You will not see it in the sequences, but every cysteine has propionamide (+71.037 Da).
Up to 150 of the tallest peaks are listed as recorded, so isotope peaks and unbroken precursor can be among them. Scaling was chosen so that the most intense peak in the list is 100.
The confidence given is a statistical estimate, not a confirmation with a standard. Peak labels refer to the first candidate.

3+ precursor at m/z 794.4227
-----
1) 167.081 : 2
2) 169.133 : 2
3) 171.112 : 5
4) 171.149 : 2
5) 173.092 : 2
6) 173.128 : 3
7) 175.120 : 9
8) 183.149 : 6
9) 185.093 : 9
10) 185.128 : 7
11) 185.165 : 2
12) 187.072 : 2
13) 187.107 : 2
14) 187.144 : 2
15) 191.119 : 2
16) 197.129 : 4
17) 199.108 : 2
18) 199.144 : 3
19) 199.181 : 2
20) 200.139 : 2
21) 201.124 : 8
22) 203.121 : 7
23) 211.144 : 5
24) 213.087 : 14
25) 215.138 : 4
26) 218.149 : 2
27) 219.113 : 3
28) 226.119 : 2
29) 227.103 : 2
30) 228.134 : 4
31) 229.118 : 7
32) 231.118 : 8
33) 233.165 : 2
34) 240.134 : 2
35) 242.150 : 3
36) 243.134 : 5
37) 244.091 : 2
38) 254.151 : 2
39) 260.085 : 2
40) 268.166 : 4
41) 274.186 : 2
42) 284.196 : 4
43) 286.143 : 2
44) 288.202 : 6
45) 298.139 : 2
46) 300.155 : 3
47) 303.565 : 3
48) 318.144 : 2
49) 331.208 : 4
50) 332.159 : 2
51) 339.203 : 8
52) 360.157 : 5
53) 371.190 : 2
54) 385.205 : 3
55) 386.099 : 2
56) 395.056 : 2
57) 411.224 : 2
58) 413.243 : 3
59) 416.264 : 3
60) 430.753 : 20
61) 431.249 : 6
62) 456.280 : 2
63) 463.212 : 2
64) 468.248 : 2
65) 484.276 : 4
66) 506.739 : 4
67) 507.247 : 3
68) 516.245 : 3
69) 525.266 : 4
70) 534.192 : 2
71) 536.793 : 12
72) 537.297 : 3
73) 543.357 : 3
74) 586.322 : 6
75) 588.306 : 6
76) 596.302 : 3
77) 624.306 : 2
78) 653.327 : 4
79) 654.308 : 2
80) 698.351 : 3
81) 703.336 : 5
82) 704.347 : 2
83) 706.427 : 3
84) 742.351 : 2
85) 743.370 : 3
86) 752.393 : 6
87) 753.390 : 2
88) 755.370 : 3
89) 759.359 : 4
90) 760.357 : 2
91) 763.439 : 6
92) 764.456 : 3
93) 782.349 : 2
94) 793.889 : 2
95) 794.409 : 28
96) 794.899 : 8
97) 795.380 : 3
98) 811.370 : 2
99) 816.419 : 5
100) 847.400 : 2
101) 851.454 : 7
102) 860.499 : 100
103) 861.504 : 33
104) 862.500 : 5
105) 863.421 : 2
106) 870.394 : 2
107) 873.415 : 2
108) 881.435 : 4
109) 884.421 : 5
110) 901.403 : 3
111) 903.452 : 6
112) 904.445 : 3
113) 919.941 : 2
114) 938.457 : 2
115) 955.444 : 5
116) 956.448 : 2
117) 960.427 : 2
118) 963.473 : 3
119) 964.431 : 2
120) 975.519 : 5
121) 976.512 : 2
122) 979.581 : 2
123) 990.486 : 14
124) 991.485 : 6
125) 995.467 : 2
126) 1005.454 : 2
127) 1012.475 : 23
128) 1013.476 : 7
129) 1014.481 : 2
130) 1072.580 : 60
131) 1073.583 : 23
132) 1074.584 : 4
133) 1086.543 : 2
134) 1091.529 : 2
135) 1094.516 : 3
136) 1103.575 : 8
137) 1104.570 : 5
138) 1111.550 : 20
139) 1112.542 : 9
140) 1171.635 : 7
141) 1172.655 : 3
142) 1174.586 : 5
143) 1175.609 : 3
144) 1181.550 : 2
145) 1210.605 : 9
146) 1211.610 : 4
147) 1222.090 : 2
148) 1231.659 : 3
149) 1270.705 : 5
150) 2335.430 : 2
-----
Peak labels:
- 175.120: y1
- 274.186: y2
- 331.208: y3
- 543.357: y5
- 706.427: y6
- 763.439: y7
- 860.499: y8
- 430.753: y8(2+)
- 975.519: y9
- 1072.580: y10
- 536.793: y10(2+)
- 1171.635: y11
- 586.322: y11(2+)
- 1270.705: y12
- 231.118: b2
- 360.157: b3
- 698.351: b6
- 755.370: b7
- 884.421: b8
- 955.444: b9
- 1012.475: b10
- 1111.550: b11
- 1210.605: b12
- 413.243: y4-NH3
- 995.467: b10-NH3
- 1094.516: b11-NH3
- 203.121: a2
- 332.159: a3
- 169.133: internal-VP-CO
- 171.149: internal-VV-CO
- 183.149: internal-PI-CO
- 185.093: internal-PD-CO
- 187.072: internal-GE
- 197.129: internal-VP
- 199.108: internal-EP-CO
- 199.144: internal-VV
- 201.124: internal-VE-CO
- 211.144: internal-PI
- 213.087: internal-PD
- 227.103: internal-EP
- 228.134: internal-AGV
- 229.118: internal-VE
- 242.150: internal-IQ
- 318.144: internal-PGY
- 339.203: internal-PIQ
- 411.224: internal-VVPD
- 525.266: internal-PIQGE
- 596.302: internal-PIQGEA
- 537.297: y10(2+) M+1
- 861.504: y8 M+1
- 862.500: y8 M+2
- 956.448: b9 M+1
- 1013.476: b10 M+1
- 1014.481: b10 M+2
- 1073.583: y10 M+1
- 1074.584: y10 M+2
- 1211.610: b12 M+1
First choice: MVEPIQGEAGVVVPDPGYLVGVR (near certain)
Elemental formula: C107H173N27O32S
Theoretical neutral mass: 2380.2461 Da
Precursor mass error: +0.1 ppm
Share of listed intensity explained: 61%
Bond coverage: 18 of 22
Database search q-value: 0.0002
Species: Bos taurus
Measured neutral mass: 2380.246 Da
Cleavage: one end was not made by the enzyme

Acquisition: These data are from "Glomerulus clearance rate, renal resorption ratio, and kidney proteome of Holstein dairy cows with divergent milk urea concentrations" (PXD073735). The specimen is from Bos taurus. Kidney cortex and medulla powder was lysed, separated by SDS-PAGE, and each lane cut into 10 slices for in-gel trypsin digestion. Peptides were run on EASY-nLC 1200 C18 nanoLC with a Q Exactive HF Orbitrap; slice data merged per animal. Sample conditions: strain: German Holstein; material: kidney cortex and medulla; medium: total mixed ration, 15% crude protein. Protein digestion was performed with trypsin. MS used: Q Exactive HF.